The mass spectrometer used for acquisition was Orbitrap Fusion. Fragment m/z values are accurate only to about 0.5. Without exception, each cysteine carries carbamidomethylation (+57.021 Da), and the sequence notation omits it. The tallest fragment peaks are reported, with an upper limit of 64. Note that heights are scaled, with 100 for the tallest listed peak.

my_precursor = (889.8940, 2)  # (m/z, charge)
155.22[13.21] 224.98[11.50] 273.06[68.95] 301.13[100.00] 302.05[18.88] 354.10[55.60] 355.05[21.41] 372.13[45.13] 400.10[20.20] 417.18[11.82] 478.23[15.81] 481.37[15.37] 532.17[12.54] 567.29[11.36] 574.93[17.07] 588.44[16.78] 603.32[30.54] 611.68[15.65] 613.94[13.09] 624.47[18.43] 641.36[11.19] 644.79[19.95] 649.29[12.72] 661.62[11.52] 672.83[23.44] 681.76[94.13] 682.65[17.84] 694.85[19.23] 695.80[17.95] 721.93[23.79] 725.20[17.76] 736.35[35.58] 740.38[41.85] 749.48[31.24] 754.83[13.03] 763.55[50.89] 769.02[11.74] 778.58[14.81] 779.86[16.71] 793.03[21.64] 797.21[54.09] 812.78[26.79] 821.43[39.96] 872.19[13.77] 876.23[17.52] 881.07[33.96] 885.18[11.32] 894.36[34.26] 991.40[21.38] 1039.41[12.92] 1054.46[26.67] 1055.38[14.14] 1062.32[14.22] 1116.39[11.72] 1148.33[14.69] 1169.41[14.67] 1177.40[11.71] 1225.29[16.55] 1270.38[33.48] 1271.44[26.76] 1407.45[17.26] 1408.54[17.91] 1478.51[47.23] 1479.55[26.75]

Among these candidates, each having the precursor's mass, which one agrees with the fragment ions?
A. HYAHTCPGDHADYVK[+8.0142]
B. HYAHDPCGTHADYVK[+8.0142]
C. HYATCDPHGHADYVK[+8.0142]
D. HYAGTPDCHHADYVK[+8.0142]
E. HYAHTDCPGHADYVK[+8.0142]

Choice E (HYAHTDCPGHADYVK[+8.0142]).

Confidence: 99%
What each peak is: {"y1": 155.22, "y3": 417.18, "y4": 532.17, "y5": 603.32, "y6": 740.38, "y7": 797.21, "y8": 894.36, "y9": 1054.46, "y10": 1169.41, "y11": 1270.38, "y12": 1407.45, "y13": 1478.51, "y14(2+)": 821.43, "b2": 301.13, "b3": 372.13, "b6": 725.20, "b7": 885.18, "b9": 1039.41, "b11(2+)": 624.47, "b12(2+)": 681.76, "b13(2+)": 763.55, "b3-H2O": 354.10, "a2": 273.06, "prec-H2O(2+)": 881.07, "y9+i": 1055.38, "y11+i": 1271.44, "y12+i": 1408.54, "y13+i": 1479.55}